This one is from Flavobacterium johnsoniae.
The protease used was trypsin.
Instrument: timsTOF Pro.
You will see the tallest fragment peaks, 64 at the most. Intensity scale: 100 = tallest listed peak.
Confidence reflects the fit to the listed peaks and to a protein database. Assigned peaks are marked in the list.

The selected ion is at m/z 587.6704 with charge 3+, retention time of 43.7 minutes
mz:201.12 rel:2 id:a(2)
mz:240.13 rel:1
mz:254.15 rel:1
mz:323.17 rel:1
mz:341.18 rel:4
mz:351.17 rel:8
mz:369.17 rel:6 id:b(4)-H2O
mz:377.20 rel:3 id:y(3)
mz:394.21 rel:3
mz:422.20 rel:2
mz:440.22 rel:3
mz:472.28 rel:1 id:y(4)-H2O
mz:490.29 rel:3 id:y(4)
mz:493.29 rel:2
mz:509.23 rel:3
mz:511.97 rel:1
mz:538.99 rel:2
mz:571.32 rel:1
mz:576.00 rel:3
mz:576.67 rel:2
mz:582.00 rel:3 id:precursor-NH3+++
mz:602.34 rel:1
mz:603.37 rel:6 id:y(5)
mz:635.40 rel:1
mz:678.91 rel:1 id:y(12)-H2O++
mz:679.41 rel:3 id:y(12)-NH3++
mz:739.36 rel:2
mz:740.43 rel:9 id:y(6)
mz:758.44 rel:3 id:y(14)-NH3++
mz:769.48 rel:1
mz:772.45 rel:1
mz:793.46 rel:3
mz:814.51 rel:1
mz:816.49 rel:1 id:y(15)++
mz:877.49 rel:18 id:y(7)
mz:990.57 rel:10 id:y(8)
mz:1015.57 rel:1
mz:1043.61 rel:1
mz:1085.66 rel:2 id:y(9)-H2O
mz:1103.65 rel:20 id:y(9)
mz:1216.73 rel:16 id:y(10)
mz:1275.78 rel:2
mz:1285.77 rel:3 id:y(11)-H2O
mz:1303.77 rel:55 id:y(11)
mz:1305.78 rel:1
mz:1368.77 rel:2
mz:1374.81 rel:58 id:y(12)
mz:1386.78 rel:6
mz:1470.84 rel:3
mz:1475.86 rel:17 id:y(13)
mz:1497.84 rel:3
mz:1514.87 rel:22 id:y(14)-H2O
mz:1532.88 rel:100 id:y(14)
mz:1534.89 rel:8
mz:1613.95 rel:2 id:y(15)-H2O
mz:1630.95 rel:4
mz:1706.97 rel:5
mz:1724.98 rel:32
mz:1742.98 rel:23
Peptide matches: {"EVGTASLLLHHLLTEK": "99%"}
Molecular formula: C79H133N21O24; Theoretical neutral mass: 1759.9832 Da; Precursor error: +3.5 ppm; Share of listed intensity explained: 72%; Bond coverage: 13 of 15; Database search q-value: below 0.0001; Species: Flavobacterium johnsoniae; Measured neutral mass: 1759.989 Da